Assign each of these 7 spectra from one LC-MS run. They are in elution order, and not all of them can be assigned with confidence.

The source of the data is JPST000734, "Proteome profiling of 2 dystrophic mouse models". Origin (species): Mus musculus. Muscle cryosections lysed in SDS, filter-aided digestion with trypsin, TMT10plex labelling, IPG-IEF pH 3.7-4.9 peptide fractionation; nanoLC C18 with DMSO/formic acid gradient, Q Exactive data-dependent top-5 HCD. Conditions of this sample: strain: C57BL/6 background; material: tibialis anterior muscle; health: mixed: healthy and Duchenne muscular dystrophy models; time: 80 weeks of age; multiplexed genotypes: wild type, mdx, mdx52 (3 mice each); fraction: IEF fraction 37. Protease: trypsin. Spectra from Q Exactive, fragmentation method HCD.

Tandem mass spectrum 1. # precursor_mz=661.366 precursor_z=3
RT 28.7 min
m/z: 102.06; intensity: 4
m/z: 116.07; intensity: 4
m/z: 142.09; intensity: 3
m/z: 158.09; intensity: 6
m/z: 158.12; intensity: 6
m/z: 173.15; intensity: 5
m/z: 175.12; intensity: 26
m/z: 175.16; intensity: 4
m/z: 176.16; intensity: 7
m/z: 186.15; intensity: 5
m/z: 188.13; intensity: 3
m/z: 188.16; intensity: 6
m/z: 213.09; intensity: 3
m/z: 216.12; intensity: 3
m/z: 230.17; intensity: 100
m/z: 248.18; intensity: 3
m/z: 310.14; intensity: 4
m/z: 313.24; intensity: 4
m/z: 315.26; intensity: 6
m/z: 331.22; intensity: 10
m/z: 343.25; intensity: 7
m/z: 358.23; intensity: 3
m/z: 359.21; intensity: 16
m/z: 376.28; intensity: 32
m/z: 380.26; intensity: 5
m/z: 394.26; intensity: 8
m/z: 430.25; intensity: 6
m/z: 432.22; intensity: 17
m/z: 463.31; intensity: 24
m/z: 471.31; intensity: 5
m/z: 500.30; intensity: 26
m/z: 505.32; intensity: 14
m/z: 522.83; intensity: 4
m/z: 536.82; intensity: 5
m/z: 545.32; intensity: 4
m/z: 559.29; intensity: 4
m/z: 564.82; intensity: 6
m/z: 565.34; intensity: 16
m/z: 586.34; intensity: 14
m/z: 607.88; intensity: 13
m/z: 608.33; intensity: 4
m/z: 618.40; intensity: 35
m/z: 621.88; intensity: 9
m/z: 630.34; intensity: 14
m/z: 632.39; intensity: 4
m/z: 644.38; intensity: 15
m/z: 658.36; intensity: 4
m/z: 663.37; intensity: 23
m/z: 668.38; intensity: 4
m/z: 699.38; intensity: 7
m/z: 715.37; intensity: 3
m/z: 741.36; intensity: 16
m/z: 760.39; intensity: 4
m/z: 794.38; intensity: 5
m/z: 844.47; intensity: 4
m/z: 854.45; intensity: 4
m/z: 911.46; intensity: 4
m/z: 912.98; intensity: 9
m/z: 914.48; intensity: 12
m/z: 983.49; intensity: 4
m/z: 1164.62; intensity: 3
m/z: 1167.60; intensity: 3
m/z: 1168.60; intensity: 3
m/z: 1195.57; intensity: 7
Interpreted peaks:
mz,ion
102.06,Imm-E
230.17,whole tag
331.22,a1
359.21,b1
376.28,y1
394.26,b3 2+
430.25,b2
463.31,y2
564.82,b6 2+
699.38,int(K[TMT6plex]PED)
760.39,b9 2+
854.45,y5
1195.57,y8
Proposed sequence: [TMT6plex]-EAK[TMT6plex]PEDLM[Dioxidation]DSK[TMT6plex]
Est. probability: 85%

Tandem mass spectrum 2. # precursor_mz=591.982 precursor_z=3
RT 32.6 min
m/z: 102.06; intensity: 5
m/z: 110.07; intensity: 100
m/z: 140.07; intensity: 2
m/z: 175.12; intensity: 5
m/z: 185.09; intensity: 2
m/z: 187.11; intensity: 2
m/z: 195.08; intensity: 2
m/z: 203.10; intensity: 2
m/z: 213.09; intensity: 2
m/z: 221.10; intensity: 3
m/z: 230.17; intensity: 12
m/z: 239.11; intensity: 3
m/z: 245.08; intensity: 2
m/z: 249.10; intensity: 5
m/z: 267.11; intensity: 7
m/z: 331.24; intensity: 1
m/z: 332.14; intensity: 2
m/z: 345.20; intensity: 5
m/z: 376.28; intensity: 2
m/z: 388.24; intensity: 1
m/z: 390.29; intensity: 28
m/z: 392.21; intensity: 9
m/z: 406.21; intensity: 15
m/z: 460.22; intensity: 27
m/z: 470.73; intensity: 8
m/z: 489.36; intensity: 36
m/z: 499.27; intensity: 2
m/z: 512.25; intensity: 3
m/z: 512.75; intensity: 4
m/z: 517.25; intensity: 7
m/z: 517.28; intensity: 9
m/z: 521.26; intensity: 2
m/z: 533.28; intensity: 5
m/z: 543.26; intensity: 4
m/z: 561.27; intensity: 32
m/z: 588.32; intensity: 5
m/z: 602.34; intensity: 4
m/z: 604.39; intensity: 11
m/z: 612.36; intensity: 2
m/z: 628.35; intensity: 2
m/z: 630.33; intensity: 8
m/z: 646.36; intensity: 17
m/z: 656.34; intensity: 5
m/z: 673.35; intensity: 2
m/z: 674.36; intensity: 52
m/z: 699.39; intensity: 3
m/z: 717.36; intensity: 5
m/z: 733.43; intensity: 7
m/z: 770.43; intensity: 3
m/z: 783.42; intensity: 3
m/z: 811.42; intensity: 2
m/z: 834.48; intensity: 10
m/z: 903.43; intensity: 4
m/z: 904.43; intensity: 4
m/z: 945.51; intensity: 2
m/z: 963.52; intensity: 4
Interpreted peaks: nothing assigned
Proposed sequence: no peptide assigned

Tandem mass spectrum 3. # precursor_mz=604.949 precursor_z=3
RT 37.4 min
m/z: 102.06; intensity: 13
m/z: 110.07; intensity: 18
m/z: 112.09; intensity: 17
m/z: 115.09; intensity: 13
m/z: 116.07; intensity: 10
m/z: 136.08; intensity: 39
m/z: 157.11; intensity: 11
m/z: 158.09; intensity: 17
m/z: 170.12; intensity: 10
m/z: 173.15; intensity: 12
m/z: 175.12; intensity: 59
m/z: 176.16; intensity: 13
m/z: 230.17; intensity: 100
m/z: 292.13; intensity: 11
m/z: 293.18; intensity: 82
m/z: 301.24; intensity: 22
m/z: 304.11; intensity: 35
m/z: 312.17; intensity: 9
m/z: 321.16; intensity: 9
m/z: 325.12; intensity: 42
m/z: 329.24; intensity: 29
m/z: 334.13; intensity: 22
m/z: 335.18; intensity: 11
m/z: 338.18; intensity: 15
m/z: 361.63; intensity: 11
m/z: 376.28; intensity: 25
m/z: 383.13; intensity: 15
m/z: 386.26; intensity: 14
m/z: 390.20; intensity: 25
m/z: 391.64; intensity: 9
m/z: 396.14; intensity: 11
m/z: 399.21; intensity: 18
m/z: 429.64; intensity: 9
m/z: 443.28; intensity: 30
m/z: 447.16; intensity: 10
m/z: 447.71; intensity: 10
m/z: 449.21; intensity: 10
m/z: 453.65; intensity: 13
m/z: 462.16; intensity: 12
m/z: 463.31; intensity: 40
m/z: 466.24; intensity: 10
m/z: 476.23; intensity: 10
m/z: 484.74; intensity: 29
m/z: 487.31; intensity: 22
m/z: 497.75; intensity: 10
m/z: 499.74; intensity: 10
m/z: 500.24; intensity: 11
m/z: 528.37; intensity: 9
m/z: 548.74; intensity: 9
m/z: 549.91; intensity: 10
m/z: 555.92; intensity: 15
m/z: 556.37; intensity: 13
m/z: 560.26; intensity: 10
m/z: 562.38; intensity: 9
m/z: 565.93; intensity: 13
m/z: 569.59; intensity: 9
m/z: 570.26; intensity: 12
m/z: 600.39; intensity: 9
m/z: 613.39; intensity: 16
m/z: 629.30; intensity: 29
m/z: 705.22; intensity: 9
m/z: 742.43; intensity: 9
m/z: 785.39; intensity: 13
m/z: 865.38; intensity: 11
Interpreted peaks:
mz,ion
102.06,Imm-E
112.09,Imm-R-NH3
136.08,Imm-Y
157.11,y1-H2O
158.09,y1-NH3
175.12,y1
230.17,whole tag
301.24,a1
321.16,y2-NH3
329.24,b1
338.18,y2
383.13,y5-NH3 2+
391.64,y5 2+
449.21,y3-NH3
466.24,y3
487.31,b3
600.39,b4
629.30,y4
Proposed sequence: [TMT6plex]-VTGLTENSDYQYR with a calcium ion in place of two protons (+37.947 Da) (unlocalised)
Est. probability: 90%

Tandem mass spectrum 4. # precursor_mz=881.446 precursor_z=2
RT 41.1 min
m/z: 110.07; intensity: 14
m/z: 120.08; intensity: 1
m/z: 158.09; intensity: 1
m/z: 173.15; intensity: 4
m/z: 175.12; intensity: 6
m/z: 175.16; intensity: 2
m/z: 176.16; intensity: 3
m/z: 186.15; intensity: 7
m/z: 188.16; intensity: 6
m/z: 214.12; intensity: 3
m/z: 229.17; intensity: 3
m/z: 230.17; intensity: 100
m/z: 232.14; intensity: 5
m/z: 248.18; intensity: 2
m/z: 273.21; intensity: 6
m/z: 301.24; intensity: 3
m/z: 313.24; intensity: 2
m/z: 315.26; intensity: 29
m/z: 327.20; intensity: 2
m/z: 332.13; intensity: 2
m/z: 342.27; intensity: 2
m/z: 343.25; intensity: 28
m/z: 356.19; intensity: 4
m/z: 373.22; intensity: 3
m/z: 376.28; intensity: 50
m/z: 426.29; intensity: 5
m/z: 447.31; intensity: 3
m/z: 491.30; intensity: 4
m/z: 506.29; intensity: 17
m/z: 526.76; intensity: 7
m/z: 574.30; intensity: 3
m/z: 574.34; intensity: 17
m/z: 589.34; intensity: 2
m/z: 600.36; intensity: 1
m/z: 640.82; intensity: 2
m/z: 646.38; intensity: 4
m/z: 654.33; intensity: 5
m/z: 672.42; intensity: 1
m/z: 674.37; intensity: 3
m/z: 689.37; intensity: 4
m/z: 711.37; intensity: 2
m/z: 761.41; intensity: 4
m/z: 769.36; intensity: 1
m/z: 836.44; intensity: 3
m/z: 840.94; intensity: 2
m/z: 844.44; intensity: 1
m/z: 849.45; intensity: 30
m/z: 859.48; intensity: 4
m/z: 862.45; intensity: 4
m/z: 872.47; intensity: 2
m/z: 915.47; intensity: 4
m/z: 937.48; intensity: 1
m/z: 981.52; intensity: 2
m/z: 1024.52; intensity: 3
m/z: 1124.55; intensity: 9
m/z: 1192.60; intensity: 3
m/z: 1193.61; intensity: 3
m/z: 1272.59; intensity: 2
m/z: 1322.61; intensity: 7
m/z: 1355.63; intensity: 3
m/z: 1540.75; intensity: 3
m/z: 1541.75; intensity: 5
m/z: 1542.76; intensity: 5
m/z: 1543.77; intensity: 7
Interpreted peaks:
mz,ion
120.08,Imm-F
230.17,whole tag
315.26,a1
343.25,b1
376.28,y1
426.29,b2-CH4SO
491.30,y2
654.33,y3
769.36,y4
849.45,precursor-CH4SO 2+
1272.59,y9
1322.61,b10-CH4SO
1355.63,y10-CH4SO
Proposed sequence: [TMT6plex]-IM[Oxidation]PASTFDM[Dioxidation]DK[TMT6plex]
Est. probability: 90%

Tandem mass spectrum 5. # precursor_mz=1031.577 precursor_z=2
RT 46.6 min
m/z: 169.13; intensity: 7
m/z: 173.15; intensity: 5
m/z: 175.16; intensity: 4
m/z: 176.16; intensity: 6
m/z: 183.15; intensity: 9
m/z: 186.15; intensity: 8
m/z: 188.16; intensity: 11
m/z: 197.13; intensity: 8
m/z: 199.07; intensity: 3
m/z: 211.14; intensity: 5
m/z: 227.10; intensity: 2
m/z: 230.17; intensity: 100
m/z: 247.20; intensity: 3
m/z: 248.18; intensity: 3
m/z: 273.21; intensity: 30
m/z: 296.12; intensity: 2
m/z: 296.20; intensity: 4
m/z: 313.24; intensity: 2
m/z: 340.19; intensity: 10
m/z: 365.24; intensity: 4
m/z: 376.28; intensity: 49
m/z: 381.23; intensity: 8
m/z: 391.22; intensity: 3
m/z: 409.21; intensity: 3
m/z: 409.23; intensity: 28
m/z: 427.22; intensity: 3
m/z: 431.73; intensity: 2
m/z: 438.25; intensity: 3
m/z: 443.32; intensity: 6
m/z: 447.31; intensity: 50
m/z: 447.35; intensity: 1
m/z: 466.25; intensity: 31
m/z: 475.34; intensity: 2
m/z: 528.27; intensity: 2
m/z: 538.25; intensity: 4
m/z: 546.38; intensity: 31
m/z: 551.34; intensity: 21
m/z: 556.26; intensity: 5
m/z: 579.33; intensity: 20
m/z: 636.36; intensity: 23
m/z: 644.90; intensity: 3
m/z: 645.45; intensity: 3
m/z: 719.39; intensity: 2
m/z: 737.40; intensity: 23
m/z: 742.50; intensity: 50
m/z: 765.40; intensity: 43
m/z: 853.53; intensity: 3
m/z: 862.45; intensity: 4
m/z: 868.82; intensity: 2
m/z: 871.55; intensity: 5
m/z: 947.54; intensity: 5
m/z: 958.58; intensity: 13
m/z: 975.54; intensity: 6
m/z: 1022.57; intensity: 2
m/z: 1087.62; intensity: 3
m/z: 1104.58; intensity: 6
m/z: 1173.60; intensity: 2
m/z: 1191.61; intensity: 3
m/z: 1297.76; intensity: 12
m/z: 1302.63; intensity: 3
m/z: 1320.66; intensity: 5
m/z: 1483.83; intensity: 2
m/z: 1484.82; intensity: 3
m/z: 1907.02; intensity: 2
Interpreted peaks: nothing assigned
Proposed sequence: unknown

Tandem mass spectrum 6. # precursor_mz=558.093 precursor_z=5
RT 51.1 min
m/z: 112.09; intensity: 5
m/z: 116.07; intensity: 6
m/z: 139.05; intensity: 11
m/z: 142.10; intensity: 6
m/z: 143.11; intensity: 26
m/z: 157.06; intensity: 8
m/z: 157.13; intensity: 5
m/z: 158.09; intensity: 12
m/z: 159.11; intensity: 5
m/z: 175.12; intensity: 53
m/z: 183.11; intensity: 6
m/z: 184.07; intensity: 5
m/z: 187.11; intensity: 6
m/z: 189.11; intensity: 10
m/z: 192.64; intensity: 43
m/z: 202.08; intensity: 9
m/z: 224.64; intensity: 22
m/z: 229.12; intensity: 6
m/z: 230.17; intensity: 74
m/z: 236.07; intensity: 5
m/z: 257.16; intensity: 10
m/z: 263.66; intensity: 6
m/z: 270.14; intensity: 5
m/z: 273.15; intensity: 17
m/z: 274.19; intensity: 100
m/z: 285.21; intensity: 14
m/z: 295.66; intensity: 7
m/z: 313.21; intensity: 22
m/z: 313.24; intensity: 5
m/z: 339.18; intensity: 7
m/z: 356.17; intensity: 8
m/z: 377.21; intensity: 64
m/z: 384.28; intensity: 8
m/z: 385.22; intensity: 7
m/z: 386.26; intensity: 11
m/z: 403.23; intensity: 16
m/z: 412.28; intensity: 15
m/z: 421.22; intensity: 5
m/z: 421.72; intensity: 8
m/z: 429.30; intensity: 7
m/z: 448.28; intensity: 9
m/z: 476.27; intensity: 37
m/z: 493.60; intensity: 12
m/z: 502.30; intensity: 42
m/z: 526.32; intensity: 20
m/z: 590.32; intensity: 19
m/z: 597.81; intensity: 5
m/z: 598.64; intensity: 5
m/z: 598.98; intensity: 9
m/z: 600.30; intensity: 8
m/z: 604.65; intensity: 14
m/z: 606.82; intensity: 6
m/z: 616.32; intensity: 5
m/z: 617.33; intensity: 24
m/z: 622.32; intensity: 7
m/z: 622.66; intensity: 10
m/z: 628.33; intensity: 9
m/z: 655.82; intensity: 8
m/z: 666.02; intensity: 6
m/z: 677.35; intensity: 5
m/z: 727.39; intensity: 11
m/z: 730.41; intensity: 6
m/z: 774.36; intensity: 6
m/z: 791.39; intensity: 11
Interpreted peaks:
mz,ion
112.09,Imm-R-NH3
158.09,y1-NH3
159.11,int(SV-CO)
175.12,y1
184.07,int(NS-H2O)
187.11,int(SV)
202.08,int(NS)
229.12,int(ID)
230.17,whole tag
257.16,y2-NH3
274.19,y2
377.21,b1
385.22,y3-H2O
403.23,y3
412.28,b2-CH4SO
421.22,y7-H2O 2+
421.72,y7-NH3 2+
448.28,a2
476.27,b2
502.30,y4
526.32,b3-CH4SO
590.32,b3
600.30,y5-NH3
604.65,y13 3+
617.33,y5
628.33,y14 3+
666.02,y15 3+
677.35,b4
727.39,b5-CH4SO
730.41,y6
774.36,b5-NH3
791.39,b5
Proposed sequence: [TMT6plex]-M[Oxidation]VNSNLASVEELK[TMT6plex]EIDVEVR, carrying a calcium ion in place of two protons (+37.947 Da) at an undetermined site
Est. probability: 90%

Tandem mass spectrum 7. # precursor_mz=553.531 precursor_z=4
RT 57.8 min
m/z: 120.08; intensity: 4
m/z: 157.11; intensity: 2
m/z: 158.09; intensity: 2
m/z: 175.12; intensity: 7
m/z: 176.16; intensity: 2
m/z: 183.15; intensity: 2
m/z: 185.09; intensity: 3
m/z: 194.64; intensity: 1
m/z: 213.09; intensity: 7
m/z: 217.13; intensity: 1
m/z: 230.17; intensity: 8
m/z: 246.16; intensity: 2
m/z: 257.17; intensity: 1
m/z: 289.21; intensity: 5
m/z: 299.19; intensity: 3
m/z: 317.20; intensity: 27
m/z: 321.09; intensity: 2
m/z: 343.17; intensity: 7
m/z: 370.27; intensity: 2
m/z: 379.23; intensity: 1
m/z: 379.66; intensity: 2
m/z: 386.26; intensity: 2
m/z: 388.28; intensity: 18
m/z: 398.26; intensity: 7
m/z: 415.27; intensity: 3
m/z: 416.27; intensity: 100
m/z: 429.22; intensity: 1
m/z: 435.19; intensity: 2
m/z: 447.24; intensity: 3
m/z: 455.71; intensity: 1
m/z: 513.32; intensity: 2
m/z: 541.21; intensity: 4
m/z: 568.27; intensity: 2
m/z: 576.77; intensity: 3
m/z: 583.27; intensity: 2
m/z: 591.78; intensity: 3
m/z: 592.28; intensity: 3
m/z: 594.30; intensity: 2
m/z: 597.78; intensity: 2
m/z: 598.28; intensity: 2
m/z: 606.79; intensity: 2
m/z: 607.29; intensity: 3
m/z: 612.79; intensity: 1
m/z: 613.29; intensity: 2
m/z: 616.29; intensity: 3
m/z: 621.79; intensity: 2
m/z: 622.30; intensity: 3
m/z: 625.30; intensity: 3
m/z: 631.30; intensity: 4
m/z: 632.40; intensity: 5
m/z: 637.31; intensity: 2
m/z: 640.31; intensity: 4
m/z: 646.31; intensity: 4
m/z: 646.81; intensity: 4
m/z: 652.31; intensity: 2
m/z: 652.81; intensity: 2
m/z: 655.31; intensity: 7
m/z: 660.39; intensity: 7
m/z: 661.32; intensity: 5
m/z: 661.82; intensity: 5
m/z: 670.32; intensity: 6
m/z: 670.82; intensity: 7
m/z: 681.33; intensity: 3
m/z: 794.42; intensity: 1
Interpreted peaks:
mz,ion
120.08,Imm-F
157.11,y1-H2O
158.09,y1-NH3
175.12,y1
185.09,int(PD-CO)
213.09,int(PD)
230.17,whole tag
246.16,y2
289.21,a1
317.20,b1
343.17,y3-NH3
379.23,int(PPLA)
388.28,a2
398.26,b2-H2O
416.27,b2
429.22,y4-H2O
447.24,y4
513.32,b3
594.30,y5
612.79,y11-H2O 2+
613.29,y11-H2O 2+ isotope
621.79,y11 2+
622.30,y11 2+ isotope
632.40,a4
660.39,b4
661.32,y12-H2O 2+
661.82,y12-H2O 2+ isotope
670.32,y12 2+
670.82,y12 2+ isotope
681.33,y6
794.42,y7
Proposed sequence: [TMT6plex]-SVPFPDPPLAEISFSNAR and a calcium ion in place of two protons (+37.947 Da), position not fixed by the fragments
Est. probability: 90%